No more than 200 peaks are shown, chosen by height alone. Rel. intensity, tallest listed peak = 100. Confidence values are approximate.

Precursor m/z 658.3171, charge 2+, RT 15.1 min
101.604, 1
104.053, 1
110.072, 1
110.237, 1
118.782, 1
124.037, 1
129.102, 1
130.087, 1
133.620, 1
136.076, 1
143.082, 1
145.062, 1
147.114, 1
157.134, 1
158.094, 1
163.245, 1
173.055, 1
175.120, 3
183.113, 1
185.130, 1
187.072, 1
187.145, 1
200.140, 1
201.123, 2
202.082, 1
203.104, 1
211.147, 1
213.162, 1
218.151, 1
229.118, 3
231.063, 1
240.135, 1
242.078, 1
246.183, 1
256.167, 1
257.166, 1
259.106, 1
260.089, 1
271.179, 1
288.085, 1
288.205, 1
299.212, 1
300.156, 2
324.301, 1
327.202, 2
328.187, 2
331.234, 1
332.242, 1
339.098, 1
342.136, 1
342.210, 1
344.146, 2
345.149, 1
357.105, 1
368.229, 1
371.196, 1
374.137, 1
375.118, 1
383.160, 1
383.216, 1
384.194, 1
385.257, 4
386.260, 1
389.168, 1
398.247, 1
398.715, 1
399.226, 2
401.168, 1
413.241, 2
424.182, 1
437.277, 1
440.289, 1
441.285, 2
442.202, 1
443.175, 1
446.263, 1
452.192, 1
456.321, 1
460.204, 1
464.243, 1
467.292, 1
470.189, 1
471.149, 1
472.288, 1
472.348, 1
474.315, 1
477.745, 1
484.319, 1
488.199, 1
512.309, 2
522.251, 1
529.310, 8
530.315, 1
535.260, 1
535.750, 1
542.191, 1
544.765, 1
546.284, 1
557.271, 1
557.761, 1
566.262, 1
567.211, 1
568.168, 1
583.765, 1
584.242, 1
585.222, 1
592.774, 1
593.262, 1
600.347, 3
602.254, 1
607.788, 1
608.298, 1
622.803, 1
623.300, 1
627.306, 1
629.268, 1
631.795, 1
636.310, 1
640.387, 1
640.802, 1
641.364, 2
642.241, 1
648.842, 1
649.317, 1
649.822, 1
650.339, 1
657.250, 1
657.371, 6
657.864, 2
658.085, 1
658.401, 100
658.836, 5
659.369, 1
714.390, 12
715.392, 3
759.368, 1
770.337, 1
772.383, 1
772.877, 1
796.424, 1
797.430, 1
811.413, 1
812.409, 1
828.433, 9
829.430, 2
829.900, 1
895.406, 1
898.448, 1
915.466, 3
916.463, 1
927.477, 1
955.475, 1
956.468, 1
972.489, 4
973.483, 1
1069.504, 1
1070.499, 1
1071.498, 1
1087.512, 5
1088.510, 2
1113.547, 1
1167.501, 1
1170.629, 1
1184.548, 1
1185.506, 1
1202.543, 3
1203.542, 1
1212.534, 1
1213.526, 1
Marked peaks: 714.390 is y8; 828.433 is y9; 529.310 is y5; 1087.512 is y12; 385.257 is y3; 972.489 is y11; 600.347 is y6; 915.466 is y10; 1202.543 is y13; 229.118 is b2; 175.120 is y1; 715.392 is y8 isotope; 201.123 is a2; 829.430 is y9 isotope; 344.146 is b3; 1088.510 is y12 isotope; 1203.542 is y13 isotope; 1185.506 is y13-NH3; 916.463 is y10 isotope; 530.315 is y5 isotope; 649.822 is p-H2O^2 isotope; 649.317 is p-H2O^2; 811.413 is y9-NH3; 472.288 is y4; 288.085 is int DDG; 470.189 is b5-H2O; 368.229 is y3-NH3; 401.168 is b4; 375.118 is int DDGS; 535.260 is y12-H2O^2; 231.063 is int DD; 1069.504 is y12-H2O; 812.409 is y9-NH3 isotope; 173.055 is int DG; 383.160 is b4-H2O; 592.774 is y13-H2O^2; 488.199 is b5; 242.078 is int DGS-H2O; 260.089 is int DGS; 535.750 is y12-NH3^2; 585.222 is b6-NH3; 386.260 is y3 isotope; 477.745 is y11-H2O^2; 593.262 is y13-NH3^2; 460.204 is a5; 158.094 is y1-NH3; 145.062 is int GS; 271.179 is y2-NH3; 288.205 is y2; 642.241 is b7-NH3; 259.106 is int GSN; 345.149 is b3 isotope; 211.147 is int PL; 202.082 is int SN
Peptide matches:
* LDDGSNGGAGSPLR (almost certain, 99%)
Modifications: none | Share of listed intensity explained: 33% | Bonds covered: 12 of 13 | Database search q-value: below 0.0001 | Protein: Conserved repeat domain protein (Celly_3091, F0RDG6) | Location: 1563-1576

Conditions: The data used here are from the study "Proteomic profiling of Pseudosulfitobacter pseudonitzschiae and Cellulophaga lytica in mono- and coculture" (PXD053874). Species in the dataset: Cellulophaga lytica and Pseudosulfitobacter pseudonitzschiae. The proteins underwent trypsin digestion. Tandem mass spectra were obtained on Orbitrap Exploris 480 by means of HCD fragmentation.